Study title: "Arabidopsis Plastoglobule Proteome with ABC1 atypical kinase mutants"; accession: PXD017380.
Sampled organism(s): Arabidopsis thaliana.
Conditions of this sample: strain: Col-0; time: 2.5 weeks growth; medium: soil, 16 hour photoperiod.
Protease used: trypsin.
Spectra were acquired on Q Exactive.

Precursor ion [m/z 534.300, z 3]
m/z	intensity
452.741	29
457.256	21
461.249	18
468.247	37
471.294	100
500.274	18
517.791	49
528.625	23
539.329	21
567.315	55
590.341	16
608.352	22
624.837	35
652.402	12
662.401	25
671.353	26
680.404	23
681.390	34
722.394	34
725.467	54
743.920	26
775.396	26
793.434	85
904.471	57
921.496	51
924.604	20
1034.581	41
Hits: {"[Gln->pyro-Glu]-QKLDVLQANHPNLK": "almost certain, 99%"}
Mods: cyclisation to pyroglutamate on the N-terminus
Elemental formula: C71H117N21O21
Matched intensity: 76%
Bonds covered: 10 of 13
Protein: NADH-cytochrome b5 reductase-like protein (CBR2, P83291)
Protein's organism: Arabidopsis thaliana
Residues whose order the peaks leave open: Q1-K2, P11-N12, L13-K14
Explained peaks: y4 471.294; y7 793.434; y8-NH3 904.471; b5 567.315; y8 921.496; y9^2+ 517.791; y9 1034.581; b4 468.247; y11^2+ 624.837; y12^2+ 681.390; y6 722.394; y8-NH3^2+ 452.741; b12^2+ 671.353; b6 680.404; precursor-NH3^3+ 528.625; y5 608.352; y8^2+ 461.249; a6 652.402